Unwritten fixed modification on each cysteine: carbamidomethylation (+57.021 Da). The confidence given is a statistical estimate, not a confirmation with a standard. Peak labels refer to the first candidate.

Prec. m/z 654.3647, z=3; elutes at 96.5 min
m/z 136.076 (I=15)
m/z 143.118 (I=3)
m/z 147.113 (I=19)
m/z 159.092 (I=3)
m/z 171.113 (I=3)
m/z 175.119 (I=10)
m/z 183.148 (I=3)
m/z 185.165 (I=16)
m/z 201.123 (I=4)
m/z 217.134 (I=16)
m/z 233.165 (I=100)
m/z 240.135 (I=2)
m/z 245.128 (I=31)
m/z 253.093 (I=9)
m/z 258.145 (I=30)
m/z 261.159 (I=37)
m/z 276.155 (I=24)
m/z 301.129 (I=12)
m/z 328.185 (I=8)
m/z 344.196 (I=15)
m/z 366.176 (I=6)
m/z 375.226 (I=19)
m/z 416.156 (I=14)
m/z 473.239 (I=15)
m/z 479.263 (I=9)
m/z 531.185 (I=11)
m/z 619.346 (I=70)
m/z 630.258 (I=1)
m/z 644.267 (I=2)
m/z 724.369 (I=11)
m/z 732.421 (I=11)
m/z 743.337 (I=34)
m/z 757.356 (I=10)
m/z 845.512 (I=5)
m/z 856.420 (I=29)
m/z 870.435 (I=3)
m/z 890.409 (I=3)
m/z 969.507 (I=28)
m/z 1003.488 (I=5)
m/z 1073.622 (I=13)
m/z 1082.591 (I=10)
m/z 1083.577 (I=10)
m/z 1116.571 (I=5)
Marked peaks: y1 +K at 147.113, y2 +E at 276.155, y3 +V at 375.226, y5 +PF at 619.346, y6 +L at 732.421, y7 +L at 845.512, y9 +DI at 1073.622, b2 +LF at 261.159, b8 at 1003.488, b9 +I at 1116.571, y2-H2O at 258.145, a2 at 233.165, internal-PF-CO at 217.134, internal-PF at 245.128, internal-HD at 253.093, internal-YH at 301.129, internal-LVD at 328.185, internal-PFV at 344.196, internal-HDI at 366.176, internal-DYH at 416.156, internal-PFVE at 473.239, internal-HDIL at 479.263, internal-DYHD at 531.185, Imm-Y at 136.076
Ranked matches:
1. LFLVDYHDILLPFVEK (99%)
Formula: C97H145N19O24; Explained intensity: 73%; Bonds covered: 9 of 15

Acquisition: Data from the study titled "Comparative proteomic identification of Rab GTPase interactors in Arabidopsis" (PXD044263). Organism(s): Arabidopsis thaliana. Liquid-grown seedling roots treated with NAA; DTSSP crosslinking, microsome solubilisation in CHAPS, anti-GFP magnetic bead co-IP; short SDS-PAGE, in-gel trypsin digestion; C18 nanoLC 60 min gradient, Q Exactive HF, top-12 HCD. The sample: strain: Col-0; material: roots; treatment: naphthyl acetic acid; dose: 5 µM; time: 3 days after treatment (17 days growth); medium: 0.3x Murashige and Skoog, 1% sucrose, liquid; extract: anti-GFP co-immunoprecipitation of crosslinked microsomes. Digest: trypsin.